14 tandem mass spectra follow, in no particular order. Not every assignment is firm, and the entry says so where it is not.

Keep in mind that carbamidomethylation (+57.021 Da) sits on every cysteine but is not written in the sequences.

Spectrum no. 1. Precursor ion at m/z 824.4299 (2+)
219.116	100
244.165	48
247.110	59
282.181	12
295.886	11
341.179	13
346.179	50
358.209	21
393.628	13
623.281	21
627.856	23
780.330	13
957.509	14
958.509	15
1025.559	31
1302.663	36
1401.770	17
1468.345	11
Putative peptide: not identified
Observed mass: 1646.845 Da

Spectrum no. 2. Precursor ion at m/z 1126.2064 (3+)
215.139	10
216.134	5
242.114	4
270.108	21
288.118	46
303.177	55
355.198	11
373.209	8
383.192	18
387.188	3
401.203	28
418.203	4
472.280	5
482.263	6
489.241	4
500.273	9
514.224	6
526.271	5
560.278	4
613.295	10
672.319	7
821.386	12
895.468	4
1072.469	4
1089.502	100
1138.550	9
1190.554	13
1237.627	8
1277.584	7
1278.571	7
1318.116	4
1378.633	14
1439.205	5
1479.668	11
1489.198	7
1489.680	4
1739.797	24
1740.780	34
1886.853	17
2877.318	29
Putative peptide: ADTLVN[+0.9840]GAAQAVYSKFPYTTSTPGNNFAADQR
ID confidence: highly likely, 85%
Alternatives: other (less likely, 15%)
Elemental formula: C148H222N40O51
Mass error: -1.0 ppm
Source protein: C-phycocyanin subunit alpha (cpcA, P03943)
Observed mass: 3375.597 Da
What each peak is:
internal-TL 215.139
internal-SK 216.134
b3-H2O 270.108
b3 288.118
y2 303.177
a4 373.209
b4-H2O 383.192
internal-TSTP 387.188
b4 401.203
y3 418.203
b5-H2O 482.263
y4 489.241
b5 500.273
y5 560.278
b7 672.319
y7 821.386
y10-NH3 1072.469
y10 1089.502
y11 1190.554
y12 1277.584
y13 1378.633
y14 1479.668
y16 1739.797
y17 1886.853
y27 2877.318

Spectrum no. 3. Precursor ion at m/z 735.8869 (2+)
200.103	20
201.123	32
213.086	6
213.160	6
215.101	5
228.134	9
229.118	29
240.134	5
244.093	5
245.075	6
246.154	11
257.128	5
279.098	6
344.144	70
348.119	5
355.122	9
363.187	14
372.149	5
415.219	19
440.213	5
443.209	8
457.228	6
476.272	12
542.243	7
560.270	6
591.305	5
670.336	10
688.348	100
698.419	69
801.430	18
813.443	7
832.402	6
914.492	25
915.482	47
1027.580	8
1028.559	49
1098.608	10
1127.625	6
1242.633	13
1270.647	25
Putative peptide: VEDVLNIPDLSEK
ID confidence: almost certain, 99%
Elemental formula: C64H107N15O24
Mass error: -1.4 ppm
Source protein: Photosystem II extrinsic protein U (psbU, P74765)
Observed mass: 1469.759 Da
What each peak is:
a2 201.123
internal-PD 213.086
internal-VL 213.160
internal-DV 215.101
internal-LN 228.134
b2 229.118
internal-ED 245.075
b3 344.144
y3 363.187
a4 415.219
internal-NIPD 440.213
b4 443.209
internal-EDVL 457.228
y4 476.272
internal-PDLSE 542.243
y5 591.305
b6 670.336
y6 688.348
y7 801.430
y8 915.482
y9 1028.559
y10 1127.625
y11 1242.633

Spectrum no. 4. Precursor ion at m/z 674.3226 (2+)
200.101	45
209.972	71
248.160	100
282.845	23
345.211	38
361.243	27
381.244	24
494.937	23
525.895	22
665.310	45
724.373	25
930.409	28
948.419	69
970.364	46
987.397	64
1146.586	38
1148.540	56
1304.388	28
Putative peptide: QATVSDFSEITK + a sodium ion in place of a proton (+21.982 Da) (site open)
ID confidence: about even, 40%
Alternatives: other (about even, 60%)
Observed mass: 1346.631 Da
What each peak is:
b2 200.101
y2 248.160
y3 361.243
prec-H2O^2 665.310
y6 724.373
y8-H2O 930.409
y8 948.419
b9-NH3 970.364
b9 987.397
y10 1148.540

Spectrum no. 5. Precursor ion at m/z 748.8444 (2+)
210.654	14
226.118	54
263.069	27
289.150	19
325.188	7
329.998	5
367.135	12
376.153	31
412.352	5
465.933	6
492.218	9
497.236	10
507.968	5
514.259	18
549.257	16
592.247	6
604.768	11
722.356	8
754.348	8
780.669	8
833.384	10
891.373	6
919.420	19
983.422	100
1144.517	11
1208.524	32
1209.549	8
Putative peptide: M[+15.9949]DIIQHGGDPQVGN
ID confidence: more likely than not, 75%
Alternatives: other (less likely, 25%)
Observed mass: 1495.674 Da
What each peak is:
internal-PQ 226.118
b2 263.069
y3 289.150
internal-PQV 325.188
internal-HGGD 367.135
b3 376.153
b9^2 492.218
y5-NH3 497.236
y5 514.259
b11^2 604.768
b6 754.348
b9-CH4SO 919.420
b9 983.422
b11 1208.524

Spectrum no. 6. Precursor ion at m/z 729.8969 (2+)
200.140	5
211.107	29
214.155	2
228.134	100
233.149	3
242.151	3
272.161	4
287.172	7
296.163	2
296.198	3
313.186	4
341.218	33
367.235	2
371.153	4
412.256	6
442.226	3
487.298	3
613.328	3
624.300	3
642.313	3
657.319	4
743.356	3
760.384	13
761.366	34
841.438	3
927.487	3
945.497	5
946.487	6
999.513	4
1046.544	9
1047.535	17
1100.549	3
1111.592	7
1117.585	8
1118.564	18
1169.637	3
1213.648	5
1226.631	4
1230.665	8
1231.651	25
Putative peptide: VQLATGKPGTN[+0.9840]TGLT
ID confidence: more likely than not, 65%
Alternatives: VQLATGKPGTNTGLT with an M+1 precursor (less likely, 20%)
The 1 Da shift has two readings: isotope or deamidation.
Source protein: Phycobilisome 7.8 kDa linker polypeptide, allophycocyanin-associated, core (apcC, O68971)
Observed mass: 1457.779 Da
What each peak is for the leading candidate:
a2 200.140
b2-NH3 211.107
internal-QL-CO 214.155
b2 228.134
y2 233.149
internal-QL 242.151
y3-H2O 272.161
internal-TGK 287.172
internal-QLA 313.186
b3 341.218
internal-PGTN[+0.9840] 371.153
b4 412.256
y8-H2O 743.356
y8 761.366
y10 946.487
y11 1047.535
y12-H2O 1100.549
y12 1118.564
y13-H2O 1213.648
b13 1226.631
y13 1231.651

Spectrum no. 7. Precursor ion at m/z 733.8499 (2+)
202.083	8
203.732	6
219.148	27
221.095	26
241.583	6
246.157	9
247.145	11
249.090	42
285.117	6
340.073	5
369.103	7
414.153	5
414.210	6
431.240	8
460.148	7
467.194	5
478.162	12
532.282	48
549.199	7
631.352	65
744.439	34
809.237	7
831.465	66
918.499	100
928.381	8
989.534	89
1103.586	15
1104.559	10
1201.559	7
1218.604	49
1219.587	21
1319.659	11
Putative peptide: M[+15.9949]TN[+0.9840]NASSIVTNAAR
ID confidence: more likely than not, 70%
Alternatives: M[+15.9949]TNN[+0.9840]ASSIVTNAAR (less likely, 25%)
These differ only in where the modification sits.
Source protein: C-phycocyanin subunit beta (cpcB, P03944)
Observed mass: 1465.685 Da
What each peak is for the leading candidate:
a2 221.095
y2 246.157
b2 249.090
y4-NH3 414.210
y4 431.240
b4-H2O 460.148
b4 478.162
y5 532.282
b5 549.199
y6 631.352
y7 744.439
y8 831.465
y9 918.499
y10 989.534
y11 1103.586
y12 1218.604
y13 1319.659

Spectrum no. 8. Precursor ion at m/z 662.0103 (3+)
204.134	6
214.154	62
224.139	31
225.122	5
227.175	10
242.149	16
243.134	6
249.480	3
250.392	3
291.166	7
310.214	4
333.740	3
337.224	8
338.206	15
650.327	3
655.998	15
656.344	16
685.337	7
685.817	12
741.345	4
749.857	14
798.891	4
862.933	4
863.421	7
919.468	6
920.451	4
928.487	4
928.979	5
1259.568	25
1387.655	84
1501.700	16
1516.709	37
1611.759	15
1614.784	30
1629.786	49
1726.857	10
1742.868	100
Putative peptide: QILIEPVFAQFVQAASGK plus a calcium ion in place of two protons (+37.947 Da), site not determined
ID confidence: about even, 40%
Alternatives: other (about even, 60%)
Observed mass: 1983.009 Da
What each peak is:
y2 204.134
a2 214.154
b2-H2O 224.139
b2-NH3 225.122
internal-IL 227.175
b2 242.149
y3 291.166
b3-H2O 337.224
b3-NH3 338.206
y14-H2O^2 749.857
y16-H2O^2 862.933
y16-NH3^2 863.421
y17^2 928.487
y14 1516.709
y15 1629.786
y16 1742.868

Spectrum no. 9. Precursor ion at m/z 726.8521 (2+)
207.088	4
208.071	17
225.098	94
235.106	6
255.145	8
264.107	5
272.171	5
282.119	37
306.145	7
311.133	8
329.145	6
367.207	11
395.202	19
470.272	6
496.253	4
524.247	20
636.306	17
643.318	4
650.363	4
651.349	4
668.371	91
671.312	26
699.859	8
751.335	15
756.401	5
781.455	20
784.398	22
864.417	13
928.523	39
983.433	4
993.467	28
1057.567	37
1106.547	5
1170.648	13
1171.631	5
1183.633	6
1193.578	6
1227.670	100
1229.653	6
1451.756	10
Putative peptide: TGTSIELDGSVW[+31.9898]R
ID confidence: less likely, 35%
Alternatives: other (more likely than not, 65%)
Observed mass: 1451.690 Da
What each peak is:
b4-H2O 329.145
y5 636.306
y6 751.335
y7 864.417
y8 993.467
y9 1106.547
y10 1193.578

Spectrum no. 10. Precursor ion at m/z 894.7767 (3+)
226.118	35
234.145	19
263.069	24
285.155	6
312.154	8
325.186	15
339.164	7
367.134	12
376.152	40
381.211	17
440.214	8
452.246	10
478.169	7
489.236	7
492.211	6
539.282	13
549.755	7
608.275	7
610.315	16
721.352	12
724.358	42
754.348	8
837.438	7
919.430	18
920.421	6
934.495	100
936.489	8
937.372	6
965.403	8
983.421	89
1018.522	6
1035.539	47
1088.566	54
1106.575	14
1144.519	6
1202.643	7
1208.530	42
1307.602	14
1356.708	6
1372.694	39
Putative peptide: MDIIQHGGDPQVGN[+0.9840]LATPINASAFSK
ID confidence: about even, 50%
Alternatives: MDIIQHGGDPQ[+0.9840]VGNLATPINASAFSK (less likely, 20%); MDIIQ[+0.9840]HGGDPQVGNLATPINASAFSK (less likely, 15%); other (less likely, 15%)
Source protein: Photosystem I reaction center subunit XI (psaL, Q54753)
Observed mass: 2681.308 Da
What each peak is for the leading candidate:
internal-PQ 226.118
y2 234.145
internal-QVG 285.155
internal-PQV 325.186
internal-HGGD 367.134
y3 381.211
internal-DPQV 440.214
y4 452.246
y5 539.282
y6 610.315
y7 724.358
y8 837.438
y9 934.495
y10-NH3 1018.522
y10 1035.539
y11-H2O 1088.566
y11 1106.575
y12-NH3 1202.643

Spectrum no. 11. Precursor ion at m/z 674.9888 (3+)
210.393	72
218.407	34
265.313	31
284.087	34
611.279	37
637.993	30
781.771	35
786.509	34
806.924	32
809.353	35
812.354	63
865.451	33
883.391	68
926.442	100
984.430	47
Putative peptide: SVVHM[+15.9949]IADGITASNTDRGY
ID confidence: highly likely, 85%
Alternatives: other (less likely, 15%)
Elemental formula: C84H135N25O31S
Mass error: -1.5 ppm
Source protein: Alanine--tRNA ligase (alaS, B1XP68)
Observed mass: 2021.945 Da
What each peak is:
y5 611.279
y7 812.354
y8 883.391
b9 926.442

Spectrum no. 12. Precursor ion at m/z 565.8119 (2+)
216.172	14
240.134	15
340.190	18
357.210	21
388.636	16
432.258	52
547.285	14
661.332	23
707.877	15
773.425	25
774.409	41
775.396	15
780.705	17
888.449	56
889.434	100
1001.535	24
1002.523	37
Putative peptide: KIDLNN[+0.9840]ASVR
ID confidence: almost certain, 98%
Elemental formula: C47H83N15O17
Mass error: +0.1 ppm
Source protein: Photosystem II extrinsic protein U (psbU, P74765)
Observed mass: 1129.609 Da
What each peak is:
b3-NH3 340.190
b3 357.210
y4 432.258
y5 547.285
y6 661.332
y7 774.409
y8 889.434
y9 1002.523

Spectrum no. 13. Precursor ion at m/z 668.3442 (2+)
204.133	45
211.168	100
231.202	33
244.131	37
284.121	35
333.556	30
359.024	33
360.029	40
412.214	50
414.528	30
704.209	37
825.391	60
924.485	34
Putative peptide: PADKVLESEYGK
ID confidence: more likely than not, 75%
Alternatives: other (less likely, 25%)
Observed mass: 1334.674 Da
What each peak is:
y2 204.133
b3 284.121
b4 412.214
y7 825.391

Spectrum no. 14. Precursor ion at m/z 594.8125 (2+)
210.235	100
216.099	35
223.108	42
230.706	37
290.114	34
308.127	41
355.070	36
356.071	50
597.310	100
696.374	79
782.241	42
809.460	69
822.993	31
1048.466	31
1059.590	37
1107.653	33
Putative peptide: YSGALVGDLHR with an M+1 precursor
ID confidence: about even, 45%
Alternatives: YSGALVGDIHR with an M+1 precursor (about even, 45%); other (less likely, 10%)
I/L variants: identical fragment masses.
Observed mass: 1187.610 Da (M+1 peak)
What each peak is for the leading candidate:
internal-SGA 216.099
a2 223.108
b3-H2O 290.114
b3 308.127
y5 597.310
y6 696.374
y7 809.460

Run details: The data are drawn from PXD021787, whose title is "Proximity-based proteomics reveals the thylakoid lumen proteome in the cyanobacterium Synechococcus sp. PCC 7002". Species in the dataset: Synechococcus sp. and Picosynechococcus sp. PCC 7002. In vivo biotin-phenol/H2O2 labelling, bead-beating lysis in RIPA buffer, streptavidin bead enrichment, on-bead trypsin digestion, STAGE-tip desalting; nanoLC on BEH C18 with a 160 min gradient, Q Exactive HF-X top-12 DDA; MaxQuant LFQ. The peptides result from digestion with trypsin. The data come from Q Exactive HF-X. Multiply charged fragments may be listed at their singly charged m/z, since the data were charge-deconvoluted.